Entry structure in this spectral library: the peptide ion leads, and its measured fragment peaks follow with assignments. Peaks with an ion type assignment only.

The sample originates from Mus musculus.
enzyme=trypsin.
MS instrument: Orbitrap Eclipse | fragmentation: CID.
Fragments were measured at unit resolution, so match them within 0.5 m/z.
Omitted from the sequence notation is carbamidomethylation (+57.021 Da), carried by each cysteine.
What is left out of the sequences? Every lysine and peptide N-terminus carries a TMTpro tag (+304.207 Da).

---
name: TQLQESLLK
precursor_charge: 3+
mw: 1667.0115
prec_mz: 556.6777
mass: [388.43,451.42,452.93,487.31,496.66,544.18,564.50,565.51,609.74,973.58,974.62]
i: [3,37,11,11,13,100,25,11,55,3,4]
label: ["b4^2+","y1","b5^2+","b6-18^2+","b6^2+","b7-18^2+","y2","y2 13C","b8^2+","b6-18","b6-17"]
P(correct): 0.99

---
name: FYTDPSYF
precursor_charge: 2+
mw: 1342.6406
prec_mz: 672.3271
mass: [329.15,513.40,663.49,716.41,831.49,997.57,1015.53]
i: [16,48,54,12,100,85,55]
label: ["y2","y4","parent-18^2+","b3","b4","b6-18","b6"]
P(correct): 0.98